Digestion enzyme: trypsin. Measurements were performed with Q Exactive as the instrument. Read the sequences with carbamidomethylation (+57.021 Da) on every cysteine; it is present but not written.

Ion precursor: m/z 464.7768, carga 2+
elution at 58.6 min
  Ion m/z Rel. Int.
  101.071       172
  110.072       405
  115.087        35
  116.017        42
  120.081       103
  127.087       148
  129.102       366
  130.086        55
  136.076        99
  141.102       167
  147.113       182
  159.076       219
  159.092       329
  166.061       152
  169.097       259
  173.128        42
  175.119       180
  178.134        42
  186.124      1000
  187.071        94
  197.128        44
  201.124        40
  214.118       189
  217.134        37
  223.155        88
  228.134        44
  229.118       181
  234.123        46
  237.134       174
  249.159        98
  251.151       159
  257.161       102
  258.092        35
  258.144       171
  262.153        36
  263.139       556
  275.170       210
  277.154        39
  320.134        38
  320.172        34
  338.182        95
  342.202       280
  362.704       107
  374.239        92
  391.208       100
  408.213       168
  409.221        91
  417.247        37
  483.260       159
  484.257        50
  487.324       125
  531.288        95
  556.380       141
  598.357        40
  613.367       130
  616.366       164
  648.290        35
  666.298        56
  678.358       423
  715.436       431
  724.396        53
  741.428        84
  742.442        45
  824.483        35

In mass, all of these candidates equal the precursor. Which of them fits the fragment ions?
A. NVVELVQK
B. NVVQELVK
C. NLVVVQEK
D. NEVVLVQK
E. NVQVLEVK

A, peptide NVVELVQK. How many b and y ions does each candidate match? 7 for A, 4 for B, 2 for C, 4 for D and 3 for E.

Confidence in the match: very strong
Matched peaks: 101.071 Imm-Q, 129.102 y1-H2O+, 130.086 y1-NH3+, 147.113 y1+, 186.124 a2+, 214.118 b2+, 257.161 y2-H2O+, 258.144 y2-NH3+, 275.170 y2+, 342.202 VEL internal, 374.239 y3+, 487.324 y4+, 598.357 y5-H2O+, 616.366 y5+, 715.436 y6+